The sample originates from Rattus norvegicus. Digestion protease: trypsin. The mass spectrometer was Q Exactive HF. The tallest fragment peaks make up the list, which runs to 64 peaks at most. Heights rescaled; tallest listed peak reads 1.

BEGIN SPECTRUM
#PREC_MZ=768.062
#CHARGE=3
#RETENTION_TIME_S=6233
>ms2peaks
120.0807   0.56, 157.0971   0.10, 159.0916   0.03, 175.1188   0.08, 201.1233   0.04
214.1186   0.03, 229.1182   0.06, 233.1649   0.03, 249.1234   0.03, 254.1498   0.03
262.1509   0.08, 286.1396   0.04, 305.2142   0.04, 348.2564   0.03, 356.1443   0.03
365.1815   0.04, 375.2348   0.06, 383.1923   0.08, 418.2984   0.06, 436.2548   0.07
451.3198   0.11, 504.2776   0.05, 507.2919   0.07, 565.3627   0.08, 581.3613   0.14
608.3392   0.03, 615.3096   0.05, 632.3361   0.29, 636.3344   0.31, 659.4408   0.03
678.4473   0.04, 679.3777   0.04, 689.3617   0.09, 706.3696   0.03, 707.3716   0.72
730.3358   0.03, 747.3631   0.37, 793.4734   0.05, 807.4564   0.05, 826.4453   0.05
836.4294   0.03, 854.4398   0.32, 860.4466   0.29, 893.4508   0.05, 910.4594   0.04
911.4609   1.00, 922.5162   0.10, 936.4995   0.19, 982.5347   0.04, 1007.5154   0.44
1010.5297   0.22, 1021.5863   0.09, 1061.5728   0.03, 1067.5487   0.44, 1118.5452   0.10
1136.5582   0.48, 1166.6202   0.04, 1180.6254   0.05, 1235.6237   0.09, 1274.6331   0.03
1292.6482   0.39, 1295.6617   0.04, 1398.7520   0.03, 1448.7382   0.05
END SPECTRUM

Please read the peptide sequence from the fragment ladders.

The precursor sits at m/z 768.062 with charge 3+, so the neutral mass is 2301.164 Da.

y ions: C-terminus first, starting mass water plus a proton (19.018):
y1 175.1188: +156.1010 = R
y2 262.1509: +87.0321 = S
y3 375.2348: +113.0839 = L/I
y4 504.2776: +129.0428 = E
y5 632.3361: +128.0585 = Q
y6 747.3631: +115.0270 = D
y7 860.4466: +113.0835 = L/I
y8 1007.5154: +147.0688 = F
y9 1136.5582: +129.0428 = E
y10 1235.6237: +99.0655 = V
y11 1292.6482: +57.0245 = G
y? 1448.7382: +156.0900 = a gap that may be R, or G + V (this step gives no order)
Last y ion to whole peptide (MH+): 853.43 = residues not identified by this step

The b ions, taken from the N-terminus, build up from a proton (1.007):
b1 436.2548: +435.2475 = M with the terminal +304.21
b2 507.2919: +71.0371 = A
b3 636.3344: +129.0425 = E
b4 707.3716: +71.0372 = A
b5 854.4398: +147.0682 = F
b6 911.4609: +57.0211 = G
b7 1010.5297: +99.0688 = V
b8 1067.5487: +57.0190 = G
b9 1166.6202: +99.0715 = V
b10 1295.6617: +129.0415 = E

Match = [TMTpro]-MAEAFGVGVEFIDQELSR, mass (calc.) = 2301.164 Da. The ladders do not distinguish L from I.

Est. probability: 99%
Fragment annotation: y1 (175.1188); y2 (262.1509); y3 (375.2348); y4 (504.2776); y5 (632.3361); y6 (747.3631); y7 (860.4466); y8 (1007.5154); y9 (1136.5582); y10 (1235.6237); y11 (1292.6482); y13 (1448.7382); b1 (436.2548); b2 (507.2919); b3 (636.3344); b4 (707.3716); b5 (854.4398); b6 (911.4609); b7 (1010.5297); b8 (1067.5487); b9 (1166.6202); b10 (1295.6617); y5-NH3 (615.3096); y6-NH3 (730.3358); y6-H2O++ (365.1815); y9-H2O (1118.5452); y11-H2O (1274.6331); b4-H2O (689.3617); b5-H2O (836.4294); b6-H2O (893.4508); a3 (608.3392); a4 (679.3777); a5 (826.4453); a7 (982.5347); int GV (157.0971); int LS (201.1233); int GVG (214.1186); int VE (229.1182); int GVE (286.1396); immonium F (120.0807); whole tag (305.2142)